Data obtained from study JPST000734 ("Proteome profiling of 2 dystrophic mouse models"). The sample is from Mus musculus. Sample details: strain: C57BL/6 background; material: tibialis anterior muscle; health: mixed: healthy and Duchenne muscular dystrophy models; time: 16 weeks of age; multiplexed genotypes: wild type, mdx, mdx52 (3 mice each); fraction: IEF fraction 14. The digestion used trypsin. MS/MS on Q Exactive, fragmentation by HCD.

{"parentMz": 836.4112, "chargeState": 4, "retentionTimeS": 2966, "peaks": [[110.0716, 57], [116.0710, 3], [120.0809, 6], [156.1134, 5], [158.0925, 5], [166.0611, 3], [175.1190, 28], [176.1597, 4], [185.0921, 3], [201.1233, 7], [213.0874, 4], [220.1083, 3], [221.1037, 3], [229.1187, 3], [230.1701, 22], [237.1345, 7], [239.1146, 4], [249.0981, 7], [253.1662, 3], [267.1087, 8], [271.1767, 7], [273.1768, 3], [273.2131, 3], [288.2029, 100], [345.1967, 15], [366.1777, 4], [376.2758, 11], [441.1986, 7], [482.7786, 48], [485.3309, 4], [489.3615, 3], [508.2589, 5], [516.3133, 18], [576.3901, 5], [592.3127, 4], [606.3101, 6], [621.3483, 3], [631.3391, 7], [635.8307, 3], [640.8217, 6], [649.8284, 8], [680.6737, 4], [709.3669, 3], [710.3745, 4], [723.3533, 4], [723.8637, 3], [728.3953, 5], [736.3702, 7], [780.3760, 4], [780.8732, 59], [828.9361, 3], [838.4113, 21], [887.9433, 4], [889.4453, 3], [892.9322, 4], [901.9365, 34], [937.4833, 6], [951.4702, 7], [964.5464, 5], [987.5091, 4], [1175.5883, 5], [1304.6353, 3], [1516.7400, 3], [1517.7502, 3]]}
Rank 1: (+229.16)-DK(+229.16)FDSC(+57.02)SFDLEVHESTGTTPN(+0.98)IDIR, 99%
Theoretical neutral mass: 3341.6127 Da
Intensity explained: 79%
Bond coverage: 16 of 24
Source protein: Myosin-binding protein C, slow-type (Mybpc1, A0A571BEN1)
Protein positions: 135-159
Precursor neutral mass: 3341.616 Da
Annotation:
Imm-H	110.0716
Imm-F	120.0809
y1-NH3	158.0925
y1	175.1190
int(PN(+0.98)-CO)	185.0921
int(DL-CO)	201.1233
int(PN(+0.98))	213.0874
int(DL)	229.1187
cleaved tag	230.1701
int(VH)	237.1345
int(HE-CO)	239.1146
int(HE-H2O)	249.0981
int(HE)	267.1087
y2-NH3	271.1767
y2	288.2029
b1	345.1967
int(EVH)	366.1777
int(PN(+0.98)ID)	441.1986
b4²⁺	482.7786
y4	516.3133
b6²⁺	606.3101
y5	631.3391
b7-H2O²⁺	640.8217
b7²⁺	649.8284
b8²⁺	723.3533
y6	728.3953
b9²⁺	780.8732
b11-H2O²⁺	892.9322
b11²⁺	901.9365
b12²⁺	951.4702
b4	964.5464
y9	987.5091
y11	1175.5883
y12	1304.6353